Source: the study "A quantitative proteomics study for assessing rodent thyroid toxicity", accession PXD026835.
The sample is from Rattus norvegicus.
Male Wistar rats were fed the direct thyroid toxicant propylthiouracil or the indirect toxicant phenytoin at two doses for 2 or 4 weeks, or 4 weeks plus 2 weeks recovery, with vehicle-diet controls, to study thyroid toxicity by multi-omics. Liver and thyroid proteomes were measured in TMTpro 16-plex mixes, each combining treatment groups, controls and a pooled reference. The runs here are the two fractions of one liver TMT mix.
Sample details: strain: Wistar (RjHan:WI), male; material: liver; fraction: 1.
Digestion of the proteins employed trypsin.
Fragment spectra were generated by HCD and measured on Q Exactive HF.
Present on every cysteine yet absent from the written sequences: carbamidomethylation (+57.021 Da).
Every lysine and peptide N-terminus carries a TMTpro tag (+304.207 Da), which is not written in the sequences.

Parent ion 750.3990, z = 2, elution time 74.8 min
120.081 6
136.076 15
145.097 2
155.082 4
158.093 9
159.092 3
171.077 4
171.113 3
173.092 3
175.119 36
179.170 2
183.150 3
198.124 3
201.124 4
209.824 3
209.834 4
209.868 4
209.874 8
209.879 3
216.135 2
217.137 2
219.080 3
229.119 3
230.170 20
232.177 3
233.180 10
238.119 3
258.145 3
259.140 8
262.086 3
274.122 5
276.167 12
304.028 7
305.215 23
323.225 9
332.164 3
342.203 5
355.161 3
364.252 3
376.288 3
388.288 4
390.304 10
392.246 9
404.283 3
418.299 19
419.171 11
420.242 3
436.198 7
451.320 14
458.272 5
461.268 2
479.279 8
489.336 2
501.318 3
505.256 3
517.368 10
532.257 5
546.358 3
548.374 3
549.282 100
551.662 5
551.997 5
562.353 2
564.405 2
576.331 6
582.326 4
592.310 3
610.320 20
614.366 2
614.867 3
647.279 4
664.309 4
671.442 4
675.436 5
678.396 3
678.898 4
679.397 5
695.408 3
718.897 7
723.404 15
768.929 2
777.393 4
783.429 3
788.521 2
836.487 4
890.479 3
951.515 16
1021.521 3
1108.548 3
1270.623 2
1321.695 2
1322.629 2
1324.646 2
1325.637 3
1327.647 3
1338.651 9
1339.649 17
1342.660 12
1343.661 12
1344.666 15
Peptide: SSMILDICTR - 0.99
Modifications: only the fixed ones
Chemical formula: C56[13C]7H111N15[15N]2O20S2
Calculated mass: 1498.7808 Da
Intensity explained: 49%
Measured neutral mass: 1498.783 Da
Assigned peaks:
| m/z | ion |
|---|---|
| 549.282 | y4 |
| 175.119 | y1 |
| 305.215 | intact tag |
| 610.320 | b3 |
| 951.515 | b6 |
| 723.404 | b4 |
| 276.167 | y2 |
| 419.171 | y3-NH3 |
| 392.246 | b1 |
| 158.093 | y1-NH3 |
| 259.140 | y2-NH3 |
| 479.279 | b2 |
| 436.198 | y3 |
| 342.203 | int. ILD |
| 274.122 | int. IC |
| 532.257 | y4-NH3 |
| 647.279 | y5-NH3 |
| 201.124 | int. LD-CO |
| 777.393 | y6 |
| 582.326 | a3 |
| 664.309 | y5 |
| 836.487 | b5 |
| 890.479 | y7 |
| 1108.548 | y9 |
| 364.252 | a1 |
| 262.086 | int. CT |
| 592.310 | b3-H2O |
| 219.080 | int. SM |
| 1021.521 | y8 |
| 695.408 | a4 |
| 332.164 | int. SMI |
| 229.119 | int. LD |
| 461.268 | b2-H2O |